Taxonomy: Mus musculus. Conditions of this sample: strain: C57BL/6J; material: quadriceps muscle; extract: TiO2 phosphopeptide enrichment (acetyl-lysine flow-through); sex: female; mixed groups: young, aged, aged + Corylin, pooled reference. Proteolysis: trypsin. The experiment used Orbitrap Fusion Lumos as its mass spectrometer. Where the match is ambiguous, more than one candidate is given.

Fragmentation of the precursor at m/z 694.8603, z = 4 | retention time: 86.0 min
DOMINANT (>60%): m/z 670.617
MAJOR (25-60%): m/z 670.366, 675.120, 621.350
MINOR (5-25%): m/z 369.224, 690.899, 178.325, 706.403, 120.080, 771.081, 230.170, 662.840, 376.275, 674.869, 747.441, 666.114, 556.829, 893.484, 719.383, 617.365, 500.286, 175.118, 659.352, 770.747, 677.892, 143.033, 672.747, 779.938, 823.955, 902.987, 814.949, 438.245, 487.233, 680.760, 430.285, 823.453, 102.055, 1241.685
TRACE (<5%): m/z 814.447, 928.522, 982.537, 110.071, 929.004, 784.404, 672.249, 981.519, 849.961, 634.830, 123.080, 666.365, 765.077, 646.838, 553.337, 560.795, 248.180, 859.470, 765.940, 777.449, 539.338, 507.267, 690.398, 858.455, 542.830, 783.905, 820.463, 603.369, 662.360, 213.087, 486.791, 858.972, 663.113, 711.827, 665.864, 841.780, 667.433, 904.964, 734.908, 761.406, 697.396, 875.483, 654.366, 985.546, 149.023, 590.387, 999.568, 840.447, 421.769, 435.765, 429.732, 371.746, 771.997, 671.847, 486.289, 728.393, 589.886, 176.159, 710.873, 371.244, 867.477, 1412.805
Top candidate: [TMT6plex]-LRLEEELELGFSASPPSRS[Phospho]PPR
Certainty: 0.85
Other possibilities: [TMT6plex]-LRLEEELELGFSASPPS[Phospho]RSPPR (0.10)
Too few site-determining ions to place the modification firmly.
Modified residues: a TMT 6/10/11-plex tag on the N-terminus and phosphorylation on S19; Monoisotopic mass: 2775.4159 Da; Precursor mass error: -1.4 ppm; Matched intensity: 55%; Bonds covered: 13 of 21; Species: Mus musculus; Precursor neutral mass: 2775.412 Da
Peaks accounted for, assuming the first:
* 102.055 = Imm-E
* 120.080 = Imm-F
* 175.118 = y1
* 230.170 = intact tag
* 369.224 = y3
* 371.244 = b4++
* 435.765 = b5++
* 438.245 = y4-H3PO4
* 487.233 = y8++
* 500.286 = b6++
* 556.829 = b7++
* 560.795 = y11-H3PO4++
* 621.350 = b8++
* 662.840 = y13-H3PO4++
* 670.366 = precursor-H3PO4++++
* 670.617 = precursor-H3PO4++++ iso1
* 677.892 = b9++
* 697.396 = b10-H2O++
* 706.403 = b10++
* 711.827 = y13++
* 719.383 = y14-H3PO4++
* 779.938 = b11++
* 783.905 = y15-H3PO4++
* 784.404 = y15-H3PO4++ iso1
* 814.447 = b12-H2O++
* 814.949 = b12-H2O++ iso1
* 823.453 = b12++
* 823.955 = b12++ iso1
* 840.447 = y16-H3PO4++
* 849.961 = b13-H2O++
* 858.972 = b13++
* 859.470 = b13++ iso1
* 875.483 = y8-H3PO4
* 893.484 = b14-H2O++
* 904.964 = y17-H3PO4++
* 982.537 = b6-NH3
* 999.568 = b6
* 1241.685 = b8